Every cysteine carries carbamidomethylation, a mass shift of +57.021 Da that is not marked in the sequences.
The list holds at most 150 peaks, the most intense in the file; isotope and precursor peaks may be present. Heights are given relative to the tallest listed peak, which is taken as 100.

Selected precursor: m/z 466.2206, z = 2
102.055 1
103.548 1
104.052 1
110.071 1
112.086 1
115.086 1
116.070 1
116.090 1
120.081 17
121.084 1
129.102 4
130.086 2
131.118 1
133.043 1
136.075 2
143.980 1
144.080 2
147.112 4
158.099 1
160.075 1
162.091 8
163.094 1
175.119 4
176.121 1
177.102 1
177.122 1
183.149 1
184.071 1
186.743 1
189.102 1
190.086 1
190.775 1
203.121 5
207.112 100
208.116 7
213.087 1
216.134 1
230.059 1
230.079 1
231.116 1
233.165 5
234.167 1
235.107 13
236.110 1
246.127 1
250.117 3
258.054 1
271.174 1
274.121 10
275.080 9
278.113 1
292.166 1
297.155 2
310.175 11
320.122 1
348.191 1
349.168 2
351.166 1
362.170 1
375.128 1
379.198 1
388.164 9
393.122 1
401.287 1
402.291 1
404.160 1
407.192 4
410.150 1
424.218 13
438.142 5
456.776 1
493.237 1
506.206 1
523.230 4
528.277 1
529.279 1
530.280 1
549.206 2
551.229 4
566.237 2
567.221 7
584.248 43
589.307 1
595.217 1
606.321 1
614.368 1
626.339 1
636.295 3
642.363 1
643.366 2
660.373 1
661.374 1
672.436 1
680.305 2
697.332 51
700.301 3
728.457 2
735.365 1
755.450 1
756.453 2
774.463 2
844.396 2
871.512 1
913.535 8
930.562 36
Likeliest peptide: SFICNYK
Certainty: very strong
Mods: only the fixed ones | Precursor mass error: -0.3 ppm | Intensity explained: 72% | Backbone bonds with an ion: 6 of 6 | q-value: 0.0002 | Residues the ladder does not order: none
Assignments:
* 147.112 = y1
* 310.175 = y2
* 424.218 = y3
* 584.248 = y4
* 697.332 = y5
* 349.168 = y5 2+
* 844.396 = y6
* 235.107 = b2
* 348.191 = b3
* 129.102 = y1-H2O
* 130.086 = y1-NH3
* 292.166 = y2-H2O
* 407.192 = y3-NH3
* 566.237 = y4-H2O
* 567.221 = y4-NH3
* 680.305 = y5-NH3
* 207.112 = a2
* 246.127 = internal-IC-CO
* 250.117 = internal-NY-CO
* 274.121 = internal-IC
* 275.080 = internal-CN
* 278.113 = internal-NY
* 388.164 = internal-ICN
* 438.142 = internal-CNY
* 551.229 = internal-ICNY
* 120.081 = immonium F
* 133.043 = immonium C(cam)
* 136.075 = immonium Y
* 121.084 = immonium F isotope
* 208.116 = a2 isotope
* 236.110 = b2 isotope

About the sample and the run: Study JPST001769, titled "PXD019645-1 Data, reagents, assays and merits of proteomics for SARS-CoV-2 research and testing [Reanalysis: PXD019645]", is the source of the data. Proteins were cut into peptides with trypsin. Data were collected on Orbitrap Fusion Lumos.